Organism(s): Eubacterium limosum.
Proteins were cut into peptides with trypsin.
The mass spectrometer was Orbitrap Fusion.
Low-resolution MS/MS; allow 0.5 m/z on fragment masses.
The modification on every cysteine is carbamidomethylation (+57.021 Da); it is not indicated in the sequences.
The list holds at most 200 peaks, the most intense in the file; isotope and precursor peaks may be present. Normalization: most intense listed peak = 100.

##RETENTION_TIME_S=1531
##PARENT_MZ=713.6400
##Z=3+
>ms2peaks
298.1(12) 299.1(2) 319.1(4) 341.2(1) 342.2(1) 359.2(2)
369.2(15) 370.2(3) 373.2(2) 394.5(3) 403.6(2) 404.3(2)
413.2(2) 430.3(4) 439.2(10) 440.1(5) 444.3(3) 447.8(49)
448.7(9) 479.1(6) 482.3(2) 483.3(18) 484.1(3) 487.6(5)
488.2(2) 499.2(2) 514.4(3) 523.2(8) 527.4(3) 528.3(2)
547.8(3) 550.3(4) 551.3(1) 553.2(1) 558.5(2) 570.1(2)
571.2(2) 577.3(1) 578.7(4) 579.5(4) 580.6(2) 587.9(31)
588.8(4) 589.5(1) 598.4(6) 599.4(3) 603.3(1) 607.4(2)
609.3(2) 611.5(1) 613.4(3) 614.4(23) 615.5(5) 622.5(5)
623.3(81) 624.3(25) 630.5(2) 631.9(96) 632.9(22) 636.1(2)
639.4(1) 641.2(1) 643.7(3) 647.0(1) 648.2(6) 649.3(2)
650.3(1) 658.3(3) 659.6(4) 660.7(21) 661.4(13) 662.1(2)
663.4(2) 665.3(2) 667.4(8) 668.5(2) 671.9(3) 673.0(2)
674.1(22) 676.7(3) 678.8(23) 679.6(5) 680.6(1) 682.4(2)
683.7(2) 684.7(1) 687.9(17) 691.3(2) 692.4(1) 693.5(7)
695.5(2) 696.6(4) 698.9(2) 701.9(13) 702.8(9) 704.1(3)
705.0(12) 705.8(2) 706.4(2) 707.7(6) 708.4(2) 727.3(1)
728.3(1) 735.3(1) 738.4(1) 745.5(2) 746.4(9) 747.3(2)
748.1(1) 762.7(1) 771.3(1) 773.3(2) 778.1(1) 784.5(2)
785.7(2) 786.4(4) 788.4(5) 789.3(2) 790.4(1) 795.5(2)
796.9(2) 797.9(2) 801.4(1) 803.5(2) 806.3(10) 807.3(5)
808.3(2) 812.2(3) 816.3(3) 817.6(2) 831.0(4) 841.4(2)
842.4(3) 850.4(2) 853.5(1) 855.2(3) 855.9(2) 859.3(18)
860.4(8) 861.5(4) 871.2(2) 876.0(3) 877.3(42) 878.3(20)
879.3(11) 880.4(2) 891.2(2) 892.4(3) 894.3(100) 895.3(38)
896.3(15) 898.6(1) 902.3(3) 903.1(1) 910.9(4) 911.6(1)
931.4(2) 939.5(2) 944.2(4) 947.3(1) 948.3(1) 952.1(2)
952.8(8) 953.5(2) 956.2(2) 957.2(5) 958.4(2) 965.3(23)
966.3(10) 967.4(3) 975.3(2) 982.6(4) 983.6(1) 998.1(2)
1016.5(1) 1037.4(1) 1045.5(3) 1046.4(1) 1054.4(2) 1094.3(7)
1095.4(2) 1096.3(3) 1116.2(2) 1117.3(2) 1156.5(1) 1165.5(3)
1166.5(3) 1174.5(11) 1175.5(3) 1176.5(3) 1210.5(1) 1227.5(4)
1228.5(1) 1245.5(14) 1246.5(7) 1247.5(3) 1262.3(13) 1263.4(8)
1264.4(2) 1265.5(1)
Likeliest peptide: QVMASMSAAPAEAPSCACGDK (prob. 0.99)
Modified residues: only the fixed ones; Formula: C84H139N25O32S4; Cleavages seen: 8 of 20; Source protein: Diol dehydratase small subunit (pduE, A0AAC9QT38); Protein positions: 13-33; Taxon: Eubacterium limosum; Residues the ladder does not order: Q1-M6, S7-A8, P10-A11, P14-A17, G19-K21
Labelled peaks: 319.1 [y3], 479.1 [y4], 894.3 [y8], 447.8 [y8^2], 965.3 [y9], 483.3 [y9^2], 1094.3 [y10], 1262.3 [y12], 631.9 [y12^2], 746.4 [y15^2], 648.2 [b6], 806.3 [b8], 877.3 [b9], 1174.5 [b12], 587.9 [b12^2], 1245.5 [b13], 623.3 [b13^2], 859.3 [b9-18], 614.4 [b13-18^2], 649.3 [b6 iso1], 807.3 [b8 iso1], 860.4 [b9-18 iso1], 878.3 [b9 iso1], 895.3 [y8 iso1], 966.3 [y9 iso1], 1095.4 [y10 iso1], 1175.5 [b12 iso1], 1246.5 [b13 iso1], 1263.4 [y12 iso1]